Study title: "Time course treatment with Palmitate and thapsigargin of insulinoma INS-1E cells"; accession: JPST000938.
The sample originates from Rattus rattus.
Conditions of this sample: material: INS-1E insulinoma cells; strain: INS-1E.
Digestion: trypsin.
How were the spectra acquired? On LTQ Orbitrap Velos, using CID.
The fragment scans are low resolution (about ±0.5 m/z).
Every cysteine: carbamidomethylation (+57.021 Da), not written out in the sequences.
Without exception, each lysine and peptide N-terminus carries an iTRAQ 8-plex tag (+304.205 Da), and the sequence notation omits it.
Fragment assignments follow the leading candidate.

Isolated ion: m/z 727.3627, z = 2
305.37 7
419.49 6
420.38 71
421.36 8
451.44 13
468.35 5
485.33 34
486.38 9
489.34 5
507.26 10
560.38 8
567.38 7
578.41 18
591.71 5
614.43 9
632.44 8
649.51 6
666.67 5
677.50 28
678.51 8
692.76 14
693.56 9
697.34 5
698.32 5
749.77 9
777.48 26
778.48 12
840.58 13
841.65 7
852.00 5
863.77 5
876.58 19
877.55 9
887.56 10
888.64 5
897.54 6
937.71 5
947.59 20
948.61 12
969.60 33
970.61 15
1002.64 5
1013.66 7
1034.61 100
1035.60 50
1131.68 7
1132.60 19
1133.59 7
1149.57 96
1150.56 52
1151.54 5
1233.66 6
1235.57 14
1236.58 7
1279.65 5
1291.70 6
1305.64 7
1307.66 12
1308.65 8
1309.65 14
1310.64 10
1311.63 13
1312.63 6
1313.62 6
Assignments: 485.33 -> y3 +YFR, 614.43 -> y4 +E, 777.48 -> y5 +Y, 876.58 -> y6 +V, 947.59 -> y7 +A, 1034.61 -> y8 +S, 420.38 -> b1 +D, 507.26 -> b2 +S, 578.41 -> b3 +A, 677.50 -> b4 +V, 840.58 -> b5 +Y, 969.60 -> b6 +E, 1132.60 -> b7 +Y, 1279.65 -> b8 +F, 305.37 -> y2-NH3, 468.35 -> y3-NH3, 489.34 -> b2-H2O, 560.38 -> b3-H2O, 649.51 -> a4, 421.36 -> b1 13C, 486.38 -> y3 13C, 678.51 -> b4 13C, 778.48 -> y5 13C, 841.65 -> b5 13C, 877.55 -> y6 13C, 948.61 -> y7 13C, 970.61 -> b6 13C, 1035.60 -> y8 13C, 1133.59 -> b7 13C
Likeliest peptide: DSAVYEYFR (prob. 99%)
Modifications: only the fixed ones | Monoisotopic mass: 1452.7192 Da | Mass error: -5.7 ppm | Matched intensity: 59% | Bonds covered: 8 of 8 | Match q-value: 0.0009 | Source protein: Glutamate receptor ionotropic, delta-1 (Grid1, Q62640) | Neutral mass: 1452.711 Da